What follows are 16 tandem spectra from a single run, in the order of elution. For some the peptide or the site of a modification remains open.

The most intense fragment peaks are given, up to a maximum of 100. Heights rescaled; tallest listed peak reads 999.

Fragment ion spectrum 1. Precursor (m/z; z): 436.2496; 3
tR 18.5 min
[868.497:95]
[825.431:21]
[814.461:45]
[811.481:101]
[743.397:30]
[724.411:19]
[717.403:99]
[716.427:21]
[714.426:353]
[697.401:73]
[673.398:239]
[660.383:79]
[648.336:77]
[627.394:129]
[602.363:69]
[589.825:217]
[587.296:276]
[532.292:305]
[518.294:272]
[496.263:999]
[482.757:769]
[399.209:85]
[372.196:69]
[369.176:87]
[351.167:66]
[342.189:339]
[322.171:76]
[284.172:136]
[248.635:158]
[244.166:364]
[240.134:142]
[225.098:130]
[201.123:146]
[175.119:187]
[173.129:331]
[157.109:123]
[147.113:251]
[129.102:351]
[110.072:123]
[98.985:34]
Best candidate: GR[Methyl]GGPGPSQRVPK
P(correct): 0.85
Other candidates: none
Mass error: +0.3 ppm; Cleavages seen: 8 of 12; Protein's organism: Mus musculus
Peak identities: y1-H2O 129.102; y1 147.113; y2 244.166; b6²⁺ 248.635; b4 342.189; SQR internal 372.196; b10²⁺ 482.757; b6 496.263; b11²⁺ 532.292; y5 627.394; y6-NH3 697.401; y6 714.426; y7 811.481; y8 868.497

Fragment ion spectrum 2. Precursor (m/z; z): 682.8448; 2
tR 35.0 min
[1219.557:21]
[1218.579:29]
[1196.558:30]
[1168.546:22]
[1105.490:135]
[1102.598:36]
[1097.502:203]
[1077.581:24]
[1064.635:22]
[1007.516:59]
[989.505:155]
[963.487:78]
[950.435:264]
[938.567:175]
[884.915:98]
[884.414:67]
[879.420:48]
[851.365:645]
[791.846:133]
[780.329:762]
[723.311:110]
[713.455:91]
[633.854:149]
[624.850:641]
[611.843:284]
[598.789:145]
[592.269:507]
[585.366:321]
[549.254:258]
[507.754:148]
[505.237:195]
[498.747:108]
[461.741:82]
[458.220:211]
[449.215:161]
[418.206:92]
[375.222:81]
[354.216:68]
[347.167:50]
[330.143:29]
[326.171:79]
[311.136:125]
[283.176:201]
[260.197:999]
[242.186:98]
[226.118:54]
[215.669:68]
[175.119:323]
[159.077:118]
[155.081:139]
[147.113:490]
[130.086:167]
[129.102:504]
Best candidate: ASTS[Phospho]PQKPLDLK
P(correct): 0.80
Other candidates: AST[Phospho]SPQKPLDLK - 0.15
Too few site-determining ions to place the modification firmly.
Protein's organism: Mus musculus
Peak identities for the first candidate: y1-H2O 129.102; y1-NH3 130.086; y1 147.113; b2 159.077; y2-H2O 242.186; y2 260.197; PLD internal 326.171; PQK internal 354.216; y3 375.222; y5 585.366; precursor-H3PO4²⁺ 633.854; y6 713.455; b7 780.329; y8 938.567; b10-H3PO4 1007.516; b10 1105.490; b11 1218.579

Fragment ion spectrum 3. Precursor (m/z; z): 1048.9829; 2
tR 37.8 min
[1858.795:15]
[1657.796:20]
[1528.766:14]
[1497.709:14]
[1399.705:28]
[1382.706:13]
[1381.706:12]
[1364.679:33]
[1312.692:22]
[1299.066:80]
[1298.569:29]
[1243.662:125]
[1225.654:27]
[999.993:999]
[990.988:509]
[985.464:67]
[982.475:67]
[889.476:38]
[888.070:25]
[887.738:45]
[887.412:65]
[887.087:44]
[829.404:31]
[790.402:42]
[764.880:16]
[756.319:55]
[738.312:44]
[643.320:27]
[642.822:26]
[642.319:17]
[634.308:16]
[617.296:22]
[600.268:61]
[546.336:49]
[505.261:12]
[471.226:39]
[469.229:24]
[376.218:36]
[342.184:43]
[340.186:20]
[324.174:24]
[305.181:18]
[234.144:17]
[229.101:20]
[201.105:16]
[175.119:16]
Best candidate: MPIEESS[Phospho]PEKVREEAASK
P(correct): 0.95
Other candidates: none
Mass error: +0.7 ppm; Cleavages seen: 12 of 17; Protein's organism: Mus musculus
Peak identities: a2 201.105; b2 229.101; y2 234.144; y3 305.181; b3-H2O 324.174; PIE internal 340.186; b3 342.184; y4 376.218; PIEE internal 469.229; b4 471.226; y5 505.261; b5 600.268; y6 634.308; b7-H3PO4 756.319; y14-H3PO4²⁺ 764.880; y7 790.402; y15-H3PO4²⁺ 829.404; y8 889.476; precursor-H3PO4²⁺ 999.993; y11-H2O 1225.654; y11 1243.662; y12-H3PO4 1312.692; y13-H3PO4 1399.705; y14-H3PO4 1528.766; y15-H3PO4 1657.796

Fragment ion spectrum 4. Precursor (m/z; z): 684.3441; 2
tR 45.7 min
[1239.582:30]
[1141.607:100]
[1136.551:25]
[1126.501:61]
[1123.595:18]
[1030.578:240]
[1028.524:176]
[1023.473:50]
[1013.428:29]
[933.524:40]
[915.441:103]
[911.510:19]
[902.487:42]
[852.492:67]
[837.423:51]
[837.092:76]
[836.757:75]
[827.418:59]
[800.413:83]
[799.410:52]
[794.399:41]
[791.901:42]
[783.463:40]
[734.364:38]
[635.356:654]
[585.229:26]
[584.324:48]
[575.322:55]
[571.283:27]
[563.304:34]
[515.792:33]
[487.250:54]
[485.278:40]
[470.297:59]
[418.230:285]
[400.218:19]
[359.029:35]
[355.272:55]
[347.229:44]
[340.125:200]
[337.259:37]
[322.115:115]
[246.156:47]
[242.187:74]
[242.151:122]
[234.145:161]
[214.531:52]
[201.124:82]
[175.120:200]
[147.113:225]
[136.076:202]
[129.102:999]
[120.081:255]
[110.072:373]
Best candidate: KLLDEALS[Phospho]PSSK
P(correct): 0.99
Other candidates: none
Mass error: -0.6 ppm; Cleavages seen: 8 of 11; Protein's organism: Mus musculus
Peak identities: y1-H2O 129.102; y1 147.113; y2 234.145; b2 242.187; b3-H2O 337.259; b3 355.272; y4-H2O 400.218; y4 418.230; b4 470.297; y5-H3PO4 487.250; y5 585.229; precursor-H3PO4²⁺ 635.356; b7 783.463; y8-H3PO4 800.413; y9-H3PO4 915.441; y9 1013.428; y10-H3PO4 1028.524; b11-H3PO4 1123.595; y10 1126.501; y11-H3PO4 1141.607; y11 1239.582

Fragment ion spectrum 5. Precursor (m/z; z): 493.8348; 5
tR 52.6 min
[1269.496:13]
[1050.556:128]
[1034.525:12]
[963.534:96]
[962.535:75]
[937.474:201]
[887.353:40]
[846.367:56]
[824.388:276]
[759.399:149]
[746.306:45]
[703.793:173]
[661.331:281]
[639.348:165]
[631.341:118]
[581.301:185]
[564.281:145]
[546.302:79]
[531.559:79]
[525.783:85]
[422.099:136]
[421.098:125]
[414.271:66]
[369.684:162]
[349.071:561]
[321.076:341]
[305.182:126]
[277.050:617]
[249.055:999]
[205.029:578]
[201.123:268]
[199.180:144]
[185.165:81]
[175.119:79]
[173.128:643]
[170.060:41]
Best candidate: LSSESHHGGS[Phospho]PIHWVLPAGMSAK
P(correct): 0.60
Other candidates: LSSES[Phospho]HHGGSPIHWVLPAGMSAK - 0.10; LSS[Phospho]ESHHGGSPIHWVLPAGMSAK - 0.10
Too few site-determining ions to place the modification firmly.
Protein's organism: Mus musculus
Peak identities for the first candidate: a2 173.128; b2 201.123; y3 305.182; b14³⁺ 531.559; y6 564.281; y7 661.331; b13²⁺ 703.793; b15²⁺ 846.367

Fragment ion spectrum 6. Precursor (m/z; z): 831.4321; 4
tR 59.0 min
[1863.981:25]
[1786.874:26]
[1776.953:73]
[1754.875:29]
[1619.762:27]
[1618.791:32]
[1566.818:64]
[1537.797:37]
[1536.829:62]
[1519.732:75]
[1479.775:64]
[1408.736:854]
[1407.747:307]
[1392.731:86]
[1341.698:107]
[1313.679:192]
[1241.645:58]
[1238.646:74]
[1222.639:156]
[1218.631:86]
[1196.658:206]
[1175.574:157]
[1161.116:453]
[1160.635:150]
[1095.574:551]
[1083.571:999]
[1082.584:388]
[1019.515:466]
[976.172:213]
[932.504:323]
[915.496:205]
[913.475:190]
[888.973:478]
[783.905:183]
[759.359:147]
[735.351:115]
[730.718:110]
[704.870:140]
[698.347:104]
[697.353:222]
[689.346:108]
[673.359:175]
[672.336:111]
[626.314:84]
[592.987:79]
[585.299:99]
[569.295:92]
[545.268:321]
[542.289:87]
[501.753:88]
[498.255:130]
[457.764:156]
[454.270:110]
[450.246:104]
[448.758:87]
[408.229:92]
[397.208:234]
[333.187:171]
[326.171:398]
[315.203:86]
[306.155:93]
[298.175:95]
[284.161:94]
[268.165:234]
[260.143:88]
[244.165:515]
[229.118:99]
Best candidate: APVETAQPAHPSPVSVSMKPDLPSPLSSQ[Deamidated]AAPK
P(correct): 0.85
Other candidates: none
Mass error: +2.3 ppm; Cleavages seen: 14 of 32; Protein's organism: Mus musculus
Peak identities: VE internal 229.118; y2 244.165; MK internal 260.143; b3 268.165; SPV internal 284.161; y3-NH3 298.175; PAH internal 306.155; y3 315.203; PVE internal 326.171; b4 397.208; y9²⁺ 450.246; KPDL internal 454.270; b5 498.255; b10²⁺ 501.753; y11²⁺ 542.289; b6 569.295; PVETAQ internal 626.314; y7 689.346; b7 697.353; y14²⁺ 704.870; y29³⁺ 976.172; y11 1083.571; y23²⁺ 1161.116; y12 1196.658; y26²⁺ 1313.679; y14 1408.736; y15 1536.829; b18 1786.874

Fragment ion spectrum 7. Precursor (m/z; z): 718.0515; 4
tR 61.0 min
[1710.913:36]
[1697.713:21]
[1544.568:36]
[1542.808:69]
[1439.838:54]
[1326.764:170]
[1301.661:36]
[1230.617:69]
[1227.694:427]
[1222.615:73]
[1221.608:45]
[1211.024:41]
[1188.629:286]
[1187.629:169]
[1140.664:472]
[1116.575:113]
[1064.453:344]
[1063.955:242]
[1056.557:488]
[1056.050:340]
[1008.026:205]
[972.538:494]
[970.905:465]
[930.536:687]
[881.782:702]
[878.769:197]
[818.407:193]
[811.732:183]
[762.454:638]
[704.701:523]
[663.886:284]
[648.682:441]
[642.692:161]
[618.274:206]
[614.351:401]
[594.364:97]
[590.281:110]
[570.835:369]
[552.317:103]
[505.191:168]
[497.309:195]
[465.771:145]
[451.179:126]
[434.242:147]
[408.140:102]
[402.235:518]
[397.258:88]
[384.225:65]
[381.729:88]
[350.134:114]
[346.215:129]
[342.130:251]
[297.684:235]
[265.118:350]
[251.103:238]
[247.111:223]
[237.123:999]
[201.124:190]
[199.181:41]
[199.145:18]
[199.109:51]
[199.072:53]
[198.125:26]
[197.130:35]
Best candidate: TYADYESVNECME[Dehydrated]GVCKM[Oxidation]YEEHLK
P(correct): 0.15
Other candidates: TYADYESVNECM[Oxidation]E[Dehydrated]GVCKMYEEHLK - 0.15; TYADYESVNE[Dehydrated]CM[Oxidation]EGVCKMYEEHLK - 0.10
Too few site-determining ions to place the modification firmly.
Peak identities for the first candidate: a2 237.123; b2-H2O 247.111; b2 265.118; y3 397.258; b4 451.179; y6 818.407; y16²⁺ 970.905; y18²⁺ 1063.955; y18²⁺ 13C 1064.453; y14 1697.713

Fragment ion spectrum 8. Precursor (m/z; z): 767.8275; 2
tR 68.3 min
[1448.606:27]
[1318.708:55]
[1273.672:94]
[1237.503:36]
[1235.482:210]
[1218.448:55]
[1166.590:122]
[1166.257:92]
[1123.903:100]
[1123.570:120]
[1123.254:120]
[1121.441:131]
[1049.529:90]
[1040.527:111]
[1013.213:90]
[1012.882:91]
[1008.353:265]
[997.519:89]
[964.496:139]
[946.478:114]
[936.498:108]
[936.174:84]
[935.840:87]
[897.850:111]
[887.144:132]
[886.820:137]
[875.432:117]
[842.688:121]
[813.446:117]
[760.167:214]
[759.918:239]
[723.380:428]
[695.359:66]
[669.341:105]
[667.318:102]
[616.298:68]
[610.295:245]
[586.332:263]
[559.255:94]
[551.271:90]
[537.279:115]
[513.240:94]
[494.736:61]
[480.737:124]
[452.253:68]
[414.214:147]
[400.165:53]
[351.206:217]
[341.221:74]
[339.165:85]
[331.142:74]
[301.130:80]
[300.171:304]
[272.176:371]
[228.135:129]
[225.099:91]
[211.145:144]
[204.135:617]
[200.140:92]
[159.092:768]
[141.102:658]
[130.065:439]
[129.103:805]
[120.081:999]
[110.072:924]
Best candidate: LWNLCPDNM[Oxidation]E[Dehydrated]ACK
P(correct): 0.20
Other candidates: LWNLCPD[Dehydrated]NM[Oxidation]EACK - 0.15
Too few site-determining ions to place the modification firmly.
Peak identities for the first candidate: y1-H2O 129.103; imm(W) 159.092; a2 272.176; b2 300.171; b3 414.214; y9 1008.353; y10 1121.441; y11-NH3 1218.448; y11 1235.482

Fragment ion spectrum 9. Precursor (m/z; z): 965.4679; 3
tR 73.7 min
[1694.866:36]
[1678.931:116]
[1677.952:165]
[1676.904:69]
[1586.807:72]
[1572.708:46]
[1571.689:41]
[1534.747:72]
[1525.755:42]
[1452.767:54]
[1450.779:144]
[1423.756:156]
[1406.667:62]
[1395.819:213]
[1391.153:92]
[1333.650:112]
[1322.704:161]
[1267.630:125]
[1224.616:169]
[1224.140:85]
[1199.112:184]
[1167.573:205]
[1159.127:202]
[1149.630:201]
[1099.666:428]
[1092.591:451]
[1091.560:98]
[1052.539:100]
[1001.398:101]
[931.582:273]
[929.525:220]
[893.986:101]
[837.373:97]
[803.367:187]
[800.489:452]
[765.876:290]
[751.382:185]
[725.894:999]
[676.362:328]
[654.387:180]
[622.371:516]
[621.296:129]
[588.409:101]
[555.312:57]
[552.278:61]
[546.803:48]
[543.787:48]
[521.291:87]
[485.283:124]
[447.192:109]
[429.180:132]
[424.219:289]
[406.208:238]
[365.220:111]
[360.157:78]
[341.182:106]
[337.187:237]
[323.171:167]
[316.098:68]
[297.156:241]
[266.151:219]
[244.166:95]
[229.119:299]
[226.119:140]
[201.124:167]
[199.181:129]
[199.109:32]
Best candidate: IDMSLDDFQNKYTMVYEPDKTLVK as its M+1 isotope
P(correct): 0.50
Other candidates: IDMSLDDFQN[Deamidated]KYTMVYEPDKTLVK - 0.15; IDMSLDDFQ[Deamidated]NKYTMVYEPDKTLVK - 0.05
Peak identities for the first candidate: a2 201.124; b2 229.119; PDK internal 341.182; b3 360.157; NKY internal 406.208; b4-H2O 429.180; b4 447.192; y9²⁺ 546.803; PDKTL internal 555.312; y5 588.409; PDKTLV internal 654.387; y7 800.489; y8 929.525; y17²⁺ 1052.539; y9 1092.591; y19²⁺ 1167.573; y21²⁺ 1267.630; y11 1322.704; y12 1423.756; b13 1571.689; y13 1586.807

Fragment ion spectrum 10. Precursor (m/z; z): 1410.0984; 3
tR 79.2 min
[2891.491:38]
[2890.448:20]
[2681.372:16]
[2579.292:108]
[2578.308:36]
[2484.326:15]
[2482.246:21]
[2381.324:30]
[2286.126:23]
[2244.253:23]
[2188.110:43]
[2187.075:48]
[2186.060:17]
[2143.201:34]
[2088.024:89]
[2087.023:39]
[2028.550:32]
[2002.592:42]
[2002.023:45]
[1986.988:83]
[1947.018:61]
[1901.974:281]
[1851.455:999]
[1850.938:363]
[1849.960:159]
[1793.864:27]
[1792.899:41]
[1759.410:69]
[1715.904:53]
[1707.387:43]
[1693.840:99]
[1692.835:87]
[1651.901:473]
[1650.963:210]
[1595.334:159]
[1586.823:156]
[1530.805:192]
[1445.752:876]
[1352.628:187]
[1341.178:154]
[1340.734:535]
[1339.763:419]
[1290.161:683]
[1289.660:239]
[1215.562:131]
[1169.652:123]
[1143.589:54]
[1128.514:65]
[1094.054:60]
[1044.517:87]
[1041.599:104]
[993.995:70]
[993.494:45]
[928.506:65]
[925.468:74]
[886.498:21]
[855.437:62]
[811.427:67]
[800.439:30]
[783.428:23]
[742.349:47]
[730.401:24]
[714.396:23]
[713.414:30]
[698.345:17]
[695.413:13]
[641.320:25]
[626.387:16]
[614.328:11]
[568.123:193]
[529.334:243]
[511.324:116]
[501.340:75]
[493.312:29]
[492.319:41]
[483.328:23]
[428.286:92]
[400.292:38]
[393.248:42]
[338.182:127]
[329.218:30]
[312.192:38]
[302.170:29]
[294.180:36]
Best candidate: ILTVTPSSQLQGLPLTPPVVVTHGVQ[Deamidated]IVHSSGELFQEYR
P(correct): 0.80
Other candidates: none
Peak identities: PPV internal 294.180; TVT internal 302.170; PLT internal 312.192; y2 338.182; PPVV internal 393.248; PPVVV internal 492.319; PSSQLQ internal 641.320; y5 742.349; y6 855.437; y16²⁺ 925.468; y17²⁺ 993.995; y18²⁺ 1044.517; y19²⁺ 1094.054; y9 1128.514; y20²⁺ 1143.589; y10 1215.562; y23²⁺ 1290.161; y11 1352.628; y26²⁺ 1445.752; y28²⁺ 1530.805; y14 1693.840; y15 1792.899; y34²⁺ 1850.938; y34²⁺ 13C 1851.455; y17 1986.988; y18 2088.024; y19 2187.075; y20 2286.126; y22 2482.246; y23 2579.292

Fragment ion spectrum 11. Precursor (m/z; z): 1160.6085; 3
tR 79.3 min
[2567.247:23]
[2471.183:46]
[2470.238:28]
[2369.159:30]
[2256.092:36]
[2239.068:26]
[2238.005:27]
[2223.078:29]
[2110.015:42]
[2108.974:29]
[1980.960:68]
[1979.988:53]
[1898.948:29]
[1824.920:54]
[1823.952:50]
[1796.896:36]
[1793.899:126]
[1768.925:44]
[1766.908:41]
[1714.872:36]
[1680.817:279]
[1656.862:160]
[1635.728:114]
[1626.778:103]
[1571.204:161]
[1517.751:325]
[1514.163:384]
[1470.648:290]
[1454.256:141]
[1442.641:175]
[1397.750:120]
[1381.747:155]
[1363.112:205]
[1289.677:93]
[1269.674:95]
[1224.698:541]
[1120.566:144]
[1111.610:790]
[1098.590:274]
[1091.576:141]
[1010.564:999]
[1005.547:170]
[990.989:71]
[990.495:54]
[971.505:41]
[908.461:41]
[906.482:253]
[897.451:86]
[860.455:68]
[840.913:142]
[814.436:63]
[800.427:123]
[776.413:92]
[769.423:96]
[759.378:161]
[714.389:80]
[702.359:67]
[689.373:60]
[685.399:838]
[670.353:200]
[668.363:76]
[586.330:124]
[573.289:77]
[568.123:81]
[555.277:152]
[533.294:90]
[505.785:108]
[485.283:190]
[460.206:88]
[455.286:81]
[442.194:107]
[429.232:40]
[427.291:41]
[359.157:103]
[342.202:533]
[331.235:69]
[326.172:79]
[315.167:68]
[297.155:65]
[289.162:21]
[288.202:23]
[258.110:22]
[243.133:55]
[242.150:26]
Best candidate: TQETILQQRPSVFQGTN[Ammonia-loss]GTSVITPLDPTAQLR
P(correct): 0.65
Other candidates: none
Peak identities: LQ internal 242.150; QE internal 258.110; y2 288.202; PLD internal 326.172; b3 359.157; b4-H2O 442.194; b4 460.206; y9²⁺ 505.785; b5-H2O 555.277; b5 573.289; b6-H2O 668.363; y6 685.399; y7 800.427; b7 814.436; y9 1010.564; b9 1098.590; y10 1111.610; y11 1224.698; y24²⁺ 1269.674; b12 1381.747; y27²⁺ 1454.256; b14 1656.862; y18 1823.952; b23 2470.238

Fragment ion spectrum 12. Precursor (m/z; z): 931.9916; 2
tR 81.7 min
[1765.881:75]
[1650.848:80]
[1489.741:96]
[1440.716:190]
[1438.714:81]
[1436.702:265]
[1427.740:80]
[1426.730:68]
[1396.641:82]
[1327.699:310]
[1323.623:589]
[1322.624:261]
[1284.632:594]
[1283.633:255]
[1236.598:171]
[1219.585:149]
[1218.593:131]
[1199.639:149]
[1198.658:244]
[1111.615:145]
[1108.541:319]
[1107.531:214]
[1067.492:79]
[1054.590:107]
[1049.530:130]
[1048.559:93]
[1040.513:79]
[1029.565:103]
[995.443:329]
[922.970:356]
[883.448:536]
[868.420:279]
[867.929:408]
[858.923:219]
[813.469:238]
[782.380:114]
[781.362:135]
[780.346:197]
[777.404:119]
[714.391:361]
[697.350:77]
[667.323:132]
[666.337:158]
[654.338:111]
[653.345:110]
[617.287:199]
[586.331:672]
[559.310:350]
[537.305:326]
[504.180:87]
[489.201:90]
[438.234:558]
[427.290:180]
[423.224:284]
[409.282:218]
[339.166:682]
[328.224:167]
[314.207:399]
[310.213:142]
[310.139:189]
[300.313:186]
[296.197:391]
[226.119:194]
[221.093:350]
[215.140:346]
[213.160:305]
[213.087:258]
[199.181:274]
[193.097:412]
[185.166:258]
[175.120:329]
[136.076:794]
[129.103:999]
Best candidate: VLTLLSQ[Deamidated]IDVNNEFEK
P(correct): 0.85
Other candidates: none
Mass error: +0.7 ppm; Cleavages seen: 8 of 15; Protein's organism: Mus musculus
Peak identities: y1-H2O 129.103; a2 185.166; b2 213.160; b3-H2O 296.197; LTL-H2O internal 310.213; b3 314.207; LTL internal 328.224; b4-H2O 409.282; y3 423.224; b4 427.290; y6 780.346; precursor-H2O²⁺ 922.970; y9 1107.531; y10 1236.598; y11 1323.623; y12 1436.702; y14 1650.848

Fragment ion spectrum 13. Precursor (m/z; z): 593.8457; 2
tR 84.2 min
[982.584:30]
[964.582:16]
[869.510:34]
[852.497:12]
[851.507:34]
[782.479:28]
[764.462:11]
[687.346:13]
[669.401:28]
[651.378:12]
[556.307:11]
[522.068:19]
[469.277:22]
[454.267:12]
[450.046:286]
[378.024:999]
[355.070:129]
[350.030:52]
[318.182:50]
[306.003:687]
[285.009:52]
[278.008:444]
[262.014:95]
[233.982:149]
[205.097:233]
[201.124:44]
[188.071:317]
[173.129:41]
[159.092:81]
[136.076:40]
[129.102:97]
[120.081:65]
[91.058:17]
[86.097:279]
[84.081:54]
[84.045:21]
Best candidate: SKGPVSLLSLW
P(correct): 0.95
Other candidates: none
Mass error: +0.9 ppm; Cleavages seen: 6 of 10; Protein's organism: Mus musculus; Cleavage: one end was not made by the enzyme
Peak identities: imm(K-NH3) 84.081; imm(L/I) 86.097; imm(W) 159.092; y1 205.097; y2 318.182; b5 469.277; b6 556.307; b7-H2O 651.378; b7 669.401; b8-H2O 764.462; b8 782.479; b9-H2O 851.507; b9 869.510; b10-H2O 964.582; b10 982.584

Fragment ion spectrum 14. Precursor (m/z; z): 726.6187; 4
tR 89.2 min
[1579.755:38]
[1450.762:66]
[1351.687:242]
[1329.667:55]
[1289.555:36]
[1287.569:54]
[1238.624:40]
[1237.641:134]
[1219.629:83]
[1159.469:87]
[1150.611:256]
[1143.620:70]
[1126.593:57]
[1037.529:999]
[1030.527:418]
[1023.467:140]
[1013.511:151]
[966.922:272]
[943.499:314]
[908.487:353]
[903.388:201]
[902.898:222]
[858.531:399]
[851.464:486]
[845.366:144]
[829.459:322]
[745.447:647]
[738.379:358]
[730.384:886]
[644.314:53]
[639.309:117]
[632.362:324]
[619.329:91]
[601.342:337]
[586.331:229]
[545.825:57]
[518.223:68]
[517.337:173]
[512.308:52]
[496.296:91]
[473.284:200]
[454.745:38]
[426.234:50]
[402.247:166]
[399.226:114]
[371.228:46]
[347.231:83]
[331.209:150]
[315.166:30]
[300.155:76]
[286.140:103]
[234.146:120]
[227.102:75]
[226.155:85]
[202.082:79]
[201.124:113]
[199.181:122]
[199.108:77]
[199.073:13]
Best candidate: KPTWM[Oxidation]CPVCD[Dehydrated]KPAAYDQLIIDGLLSK
P(correct): 0.20
Other candidates: KPT[Dehydrated]WM[Oxidation]CPVCDKPAAYDQLIIDGLLSK - 0.15
Too few site-determining ions to place the modification firmly.
Peak identities for the first candidate: b2 226.155; y2 234.146; IDG internal 286.140; y3 347.231; GLLS internal 371.228; IIDG internal 399.226; y5 517.337; PAAYD internal 518.223; y6 632.362; y7 745.447; y8 858.531; b16²⁺ 902.898; b17²⁺ 966.922; b18²⁺ 1023.467; b10 1159.469; b11 1287.569

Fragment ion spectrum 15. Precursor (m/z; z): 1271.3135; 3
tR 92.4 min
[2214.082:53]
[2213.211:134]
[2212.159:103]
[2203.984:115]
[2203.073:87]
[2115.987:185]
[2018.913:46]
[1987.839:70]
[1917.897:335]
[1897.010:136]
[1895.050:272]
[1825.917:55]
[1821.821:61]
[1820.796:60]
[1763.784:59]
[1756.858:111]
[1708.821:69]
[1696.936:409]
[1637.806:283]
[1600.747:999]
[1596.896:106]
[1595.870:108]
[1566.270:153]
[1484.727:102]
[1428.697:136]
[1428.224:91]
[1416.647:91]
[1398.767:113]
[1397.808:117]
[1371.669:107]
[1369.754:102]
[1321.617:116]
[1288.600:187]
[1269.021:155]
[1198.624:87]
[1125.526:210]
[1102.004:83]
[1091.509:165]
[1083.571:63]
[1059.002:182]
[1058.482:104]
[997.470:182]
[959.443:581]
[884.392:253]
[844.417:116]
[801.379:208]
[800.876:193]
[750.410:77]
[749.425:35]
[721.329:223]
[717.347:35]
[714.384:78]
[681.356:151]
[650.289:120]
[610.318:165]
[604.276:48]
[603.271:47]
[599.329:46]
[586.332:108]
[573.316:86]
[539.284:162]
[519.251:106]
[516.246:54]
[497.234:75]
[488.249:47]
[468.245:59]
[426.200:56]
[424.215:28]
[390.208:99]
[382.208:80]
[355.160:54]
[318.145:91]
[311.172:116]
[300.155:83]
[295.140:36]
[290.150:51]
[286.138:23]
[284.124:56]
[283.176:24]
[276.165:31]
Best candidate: ALDPAAAAYLLQR[Methyl]QLSPTPGYPSQYQLYAMENTR
P(correct): 0.80
Other candidates: none
Peak identities: y2 276.165; DPA internal 284.124; SPT internal 286.138; b3 300.155; PAAA internal 311.172; PGY internal 318.145; DPAA internal 355.160; PAAAA internal 382.208; y3 390.208; b5 468.245; PTPGY internal 516.246; y4 519.251; b6 539.284; b7 610.318; y5 650.289; b8 681.356; y6 721.329; y13²⁺ 800.876; y13²⁺ 13C 801.379; b9 844.417; y7 884.392; y16²⁺ 959.443; y8 997.470; y18²⁺ 1058.482; y19²⁺ 1102.004; y9 1125.526; b12 1198.624; y10 1288.600; y23²⁺ 1371.669; y11 1416.647; y24²⁺ 1428.224; y25²⁺ 1484.727; y26²⁺ 1566.270; y13 1600.747; b16 1696.936; y31²⁺ 1756.858; y14 1763.784; y15 1820.796; b18 1895.050; y16 1917.897; y17 2018.913; y18 2115.987; b21 2212.159

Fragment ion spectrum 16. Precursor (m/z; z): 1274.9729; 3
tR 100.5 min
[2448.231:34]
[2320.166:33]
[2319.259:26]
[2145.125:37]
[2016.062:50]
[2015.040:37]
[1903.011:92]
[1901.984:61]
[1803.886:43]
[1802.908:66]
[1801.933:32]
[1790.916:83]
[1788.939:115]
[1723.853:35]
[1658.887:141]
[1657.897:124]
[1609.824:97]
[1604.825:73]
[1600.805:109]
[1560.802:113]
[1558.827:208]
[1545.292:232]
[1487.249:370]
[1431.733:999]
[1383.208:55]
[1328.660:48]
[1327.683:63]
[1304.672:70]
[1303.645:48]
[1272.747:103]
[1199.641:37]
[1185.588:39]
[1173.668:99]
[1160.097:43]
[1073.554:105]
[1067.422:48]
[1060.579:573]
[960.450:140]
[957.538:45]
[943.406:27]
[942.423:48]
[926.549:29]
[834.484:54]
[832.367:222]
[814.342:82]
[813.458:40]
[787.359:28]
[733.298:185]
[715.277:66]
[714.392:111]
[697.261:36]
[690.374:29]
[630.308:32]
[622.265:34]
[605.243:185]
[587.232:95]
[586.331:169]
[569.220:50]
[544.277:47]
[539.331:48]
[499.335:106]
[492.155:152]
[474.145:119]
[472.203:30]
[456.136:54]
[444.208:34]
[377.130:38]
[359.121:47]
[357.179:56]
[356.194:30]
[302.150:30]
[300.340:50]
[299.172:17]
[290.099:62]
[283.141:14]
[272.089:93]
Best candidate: DSSSDLQVQPGFIESSELLMVN[Deamidated]GDVIPESTFPVKR as its M+1 isotope
P(correct): 0.90
Other candidates: none
Cleavages seen: 19 of 34; Protein's organism: Mus musculus
Peak identities: b3-H2O 272.089; QPG internal 283.141; b3 290.099; PGF internal 302.150; QVQ internal 356.194; DLQ internal 357.179; b4-H2O 359.121; b4 377.130; SDLQ internal 444.208; b5-H2O 474.145; b5 492.155; y4 499.335; PGFIE internal 544.277; b6-H2O 587.232; b6 605.243; b7 733.298; b8 832.367; y7 834.484; b9-H2O 942.423; b9-NH3 943.406; y9 1060.579; y21²⁺ 1160.097; y10 1173.668; y11 1272.747; y25²⁺ 1383.208; y26²⁺ 1431.733; y27-NH3²⁺ 1487.249; y28²⁺ 1545.292; y29-NH3²⁺ 1600.805; y15 1658.887; y17 1903.011; y18 2016.062; y19 2145.125; y22 2448.231

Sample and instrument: This one is from Mus musculus. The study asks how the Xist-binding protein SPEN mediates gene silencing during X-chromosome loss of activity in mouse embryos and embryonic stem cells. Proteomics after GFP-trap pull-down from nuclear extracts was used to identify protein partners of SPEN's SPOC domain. Proteolysis was carried out with trypsin. Precursors were fragmented using HCD; instrument: Q Exactive HF-X.